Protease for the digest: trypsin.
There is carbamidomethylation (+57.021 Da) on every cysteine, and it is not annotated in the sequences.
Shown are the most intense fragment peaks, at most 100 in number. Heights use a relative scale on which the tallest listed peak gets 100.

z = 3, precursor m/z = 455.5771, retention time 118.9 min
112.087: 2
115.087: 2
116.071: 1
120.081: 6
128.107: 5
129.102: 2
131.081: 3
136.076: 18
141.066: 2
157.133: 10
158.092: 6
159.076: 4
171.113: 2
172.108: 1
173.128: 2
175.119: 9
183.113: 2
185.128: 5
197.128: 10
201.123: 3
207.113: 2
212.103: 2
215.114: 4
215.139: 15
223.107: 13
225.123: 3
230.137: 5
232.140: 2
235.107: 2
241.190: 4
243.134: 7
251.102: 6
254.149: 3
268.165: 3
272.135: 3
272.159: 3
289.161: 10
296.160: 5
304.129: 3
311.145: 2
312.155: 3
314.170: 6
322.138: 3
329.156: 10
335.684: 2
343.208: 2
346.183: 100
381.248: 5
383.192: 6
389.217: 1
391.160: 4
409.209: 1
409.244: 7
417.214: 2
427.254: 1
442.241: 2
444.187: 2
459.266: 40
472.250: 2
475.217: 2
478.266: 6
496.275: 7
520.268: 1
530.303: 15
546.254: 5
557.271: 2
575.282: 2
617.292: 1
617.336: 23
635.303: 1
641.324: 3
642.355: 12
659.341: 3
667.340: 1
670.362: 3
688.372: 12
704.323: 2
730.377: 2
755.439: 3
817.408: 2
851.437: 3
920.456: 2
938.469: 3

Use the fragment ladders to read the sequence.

Neutral mass 1363.709 Da (precursor m/z 455.5771, 3+).

y series, C-terminal end first, starting from the mass of water plus a proton (19.018):
y1 175.119: +156.101 = R
y2 232.140: +57.021 = G
y3 289.161: +57.021 = G
y4 346.183: +57.022 = G
y5 459.266: +113.083 = L/I
y6 530.303: +71.037 = A
y7 617.336: +87.033 = S
y8 688.372: +71.036 = A
y9 851.437: +163.065 = Y
y10 938.469: +87.032 = S
MH+ exceeds the last y ion by 426.25, corresponding to residues left unassigned

b ladder (N-terminus first), start = proton (1.007):
b2 243.134: +242.127 = a gap that could be E + L/I, or K + N
b3 314.170: +71.036 = A
b4 427.254: +113.084 = L/I

These singly charged ions give only part of the sequence: [242.127]ALSYASALGGGR. L is written for L/I.

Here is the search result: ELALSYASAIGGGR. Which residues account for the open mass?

242.127 = EL (calculated 242.127)
The whole peptide comes to 1363.710 Da, against 1363.709 measured.

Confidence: 0.99
Labelled peaks: 175.119: y1, 232.140: y2, 289.161: y3, 346.183: y4, 459.266: y5, 230.137: y5++, 530.303: y6, 617.336: y7, 688.372: y8, 851.437: y9, 938.469: y10, 243.134: b2, 314.170: b3, 427.254: b4, 158.092: y1-NH3, 215.114: y2-NH3, 272.135: y3-NH3, 329.156: y4-NH3, 442.241: y5-NH3, 670.362: y8-H2O, 335.684: y8-H2O++, 417.214: y9-H2O++, 920.456: y10-H2O, 225.123: b2-H2O, 296.160: b3-H2O, 409.244: b4-H2O, 496.275: b5-H2O, 659.341: b6-H2O, 730.377: b7-H2O, 817.408: b8-H2O, 215.139: a2, 131.081: internal AS-CO, 141.066: internal AS-H2O, 157.133: internal LA-CO, 159.076: internal AS, 171.113: internal IG, 173.128: internal LS-CO, 183.113: internal LS-H2O, 185.128: internal LA, 201.123: internal LS, 207.113: internal YA-CO, 223.107: internal SY-CO, 235.107: internal YA, 251.102: internal SY, 254.149: internal ALS-H2O, 272.159: internal ALS, 304.129: internal SYA-H2O, 322.138: internal SYA, 112.087: immonium R-NH3, 136.076: immonium Y